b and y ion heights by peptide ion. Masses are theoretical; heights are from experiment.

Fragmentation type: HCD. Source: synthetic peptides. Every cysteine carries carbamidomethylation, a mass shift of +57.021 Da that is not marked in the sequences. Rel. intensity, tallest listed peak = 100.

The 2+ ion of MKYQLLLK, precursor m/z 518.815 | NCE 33
(147.113,45) y1;
(260.143,12) b2;
(260.197,17) y2;
(373.281,12) y3;
(423.206,8) b3;
(453.295,27) y7^2;
(486.365,14) y4;
(614.424,12) y5;
(664.349,8) b5;
(777.487,100) y6;
(905.582,25) y7

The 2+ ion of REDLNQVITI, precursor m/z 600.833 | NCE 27
(132.102,9) y1;
(233.150,74) y2;
(314.656,8) b5^2;
(346.234,6) y3;
(378.685,39) b6^2;
(401.178,4) b3;
(428.220,26) b7^2;
(484.762,4) b8^2;
(514.262,7) b4;
(535.285,29) b9^2;
(628.305,11) b5;
(756.363,73) b6;
(855.432,100) b7;
(968.516,92) b8;
(1069.564,9) b9

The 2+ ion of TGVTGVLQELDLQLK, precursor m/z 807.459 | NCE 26
(147.113,6) y1;
(159.076,9) b2;
(258.145,28) b3;
(260.197,11) y2;
(359.193,18) b4;
(388.255,8) y3;
(416.214,19) b5;
(493.779,1) y8^2;
(501.340,14) y4;
(515.282,30) b6;
(550.322,4) y9^2;
(599.856,1) y10^2;
(616.366,18) y5;
(628.366,14) b7;
(678.890,21) y12^2;
(728.424,5) y13^2;
(729.451,18) y6;
(756.425,5) b8;
(858.493,36) y7;
(885.468,5) b9;
(986.552,54) y8;
(998.552,3) b10;
(1099.636,100) y9;
(1113.579,6) b11;
(1198.704,15) y10;
(1226.663,2) b12;
(1255.726,48) y11;
(1354.721,3) b13;
(1356.773,29) y12;
(1467.805,2) b14

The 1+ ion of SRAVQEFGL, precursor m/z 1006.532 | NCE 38
(189.123,24) y2;
(244.140,100) b2;
(315.178,52) b3;
(336.192,24) y3;
(414.246,57) b4;
(542.305,57) b5;
(671.347,81) b6;
(875.437,29) b8;
(919.500,19) y8

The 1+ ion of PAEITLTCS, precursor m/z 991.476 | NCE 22
(298.140,21) b3;
(367.128,9) y3;
(411.224,43) b4;
(480.212,9) y4;
(512.271,66) b5;
(581.260,30) y5;
(625.356,100) b6;
(694.344,7) y6;
(726.403,99) b7;
(823.387,14) y7